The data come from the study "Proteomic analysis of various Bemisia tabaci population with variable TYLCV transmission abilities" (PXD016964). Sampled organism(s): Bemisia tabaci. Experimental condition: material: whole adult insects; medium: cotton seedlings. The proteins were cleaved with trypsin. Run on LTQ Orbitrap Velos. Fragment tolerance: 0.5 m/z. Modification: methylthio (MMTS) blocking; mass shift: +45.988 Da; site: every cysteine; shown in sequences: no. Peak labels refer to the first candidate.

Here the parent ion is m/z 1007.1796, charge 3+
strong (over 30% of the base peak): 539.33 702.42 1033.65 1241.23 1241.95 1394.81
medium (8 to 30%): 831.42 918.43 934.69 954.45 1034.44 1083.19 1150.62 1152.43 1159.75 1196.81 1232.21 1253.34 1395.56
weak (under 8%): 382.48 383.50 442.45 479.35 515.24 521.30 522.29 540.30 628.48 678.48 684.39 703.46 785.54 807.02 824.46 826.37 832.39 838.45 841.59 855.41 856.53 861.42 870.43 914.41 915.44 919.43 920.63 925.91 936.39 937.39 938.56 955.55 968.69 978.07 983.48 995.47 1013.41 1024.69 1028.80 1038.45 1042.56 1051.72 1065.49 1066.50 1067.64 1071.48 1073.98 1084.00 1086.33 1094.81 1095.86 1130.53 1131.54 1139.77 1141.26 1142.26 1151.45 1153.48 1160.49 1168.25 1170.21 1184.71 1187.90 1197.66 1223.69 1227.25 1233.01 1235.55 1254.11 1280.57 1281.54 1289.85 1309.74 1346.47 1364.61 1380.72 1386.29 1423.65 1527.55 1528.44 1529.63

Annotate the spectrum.
b6 515.24
y5 539.33
y5+i 540.30
y6-H2O 684.39
y6 702.42
y6+i 703.46
y7 831.42
y7+i 832.39
b9-NH3 838.45
b9 855.41
b9+i 856.53
y8 918.43
y8+i 919.43
b18²⁺ or y16²⁺ 934.69
b10 954.45
b10+i 955.55
y18²⁺ 1033.65
y9 1065.49
y9+i 1066.50
y19²⁺ 1083.19
b22-H2O²⁺ 1150.62
y10 1152.43
y10+i 1153.48
b22²⁺ 1159.75
y21²⁺ 1196.81
b23-H2O²⁺ 1232.21
b23²⁺ 1241.23
y22²⁺ 1253.34
y23²⁺ 1309.74
b26²⁺ 1394.81

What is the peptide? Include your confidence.
SGDAAIINLVPTKPLCVESFSEYPPLGR
Reliability: confident, 99%
Runners-up: none

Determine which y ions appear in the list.
y5, y6, y7, y8, y9, y10, y18, y19, y21, y22 and y23.

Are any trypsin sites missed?
There are none.

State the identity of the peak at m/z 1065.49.
m/z 1065.49: y9, the last 9 residues (FSEYPPLGR), charge 1+.

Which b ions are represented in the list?
b6, b9, b10, b22, b23 and b26.